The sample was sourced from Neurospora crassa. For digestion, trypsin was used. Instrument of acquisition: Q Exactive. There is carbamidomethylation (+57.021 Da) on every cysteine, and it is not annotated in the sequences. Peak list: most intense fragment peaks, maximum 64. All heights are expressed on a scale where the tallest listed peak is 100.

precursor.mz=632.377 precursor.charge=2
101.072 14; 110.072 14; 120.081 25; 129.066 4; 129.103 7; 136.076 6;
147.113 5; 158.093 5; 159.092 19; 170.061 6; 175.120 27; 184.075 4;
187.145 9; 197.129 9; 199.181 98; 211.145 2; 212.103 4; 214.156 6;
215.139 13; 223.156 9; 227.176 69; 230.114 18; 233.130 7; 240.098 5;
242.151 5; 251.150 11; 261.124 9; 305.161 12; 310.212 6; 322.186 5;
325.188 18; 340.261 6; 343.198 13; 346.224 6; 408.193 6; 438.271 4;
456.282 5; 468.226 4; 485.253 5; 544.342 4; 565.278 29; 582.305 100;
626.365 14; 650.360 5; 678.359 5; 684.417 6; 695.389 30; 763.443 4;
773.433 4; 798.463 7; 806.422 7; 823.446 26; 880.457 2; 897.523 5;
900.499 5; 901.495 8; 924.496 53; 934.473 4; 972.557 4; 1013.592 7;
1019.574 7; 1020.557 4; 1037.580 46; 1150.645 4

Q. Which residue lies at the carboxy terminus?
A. Arginine, written R.

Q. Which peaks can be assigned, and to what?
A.
y1	175.120
y2	322.186
y3	485.253
y4	582.305
y5	695.389
y6	823.446
y7	924.496
y8	1037.580
b2	227.176
b3	340.261
y1-NH3	158.093
y2-NH3	305.161
y3-NH3	468.226
y4-NH3	565.278
y5-NH3	678.359
y6-NH3	806.422
y8-H2O	1019.574
y8-NH3	1020.557
a2	199.181
internal LT-CO	187.145
internal LT-H2O	197.129
internal IP	211.145
internal TQ-H2O	212.103
internal QI-CO	214.156
internal LT	215.139
internal TQ	230.114
internal PY-CO	233.130
internal QI	242.151
internal PY	261.124
internal LTQ-H2O	325.188
internal LTQ	343.198
internal PYF	408.193
internal LLTQ	456.282
Q immonium	101.072
F immonium	120.081
Y immonium	136.076

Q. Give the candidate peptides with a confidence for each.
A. LLLTQIPYFR
Certainty: 0.99
Competing matches: none close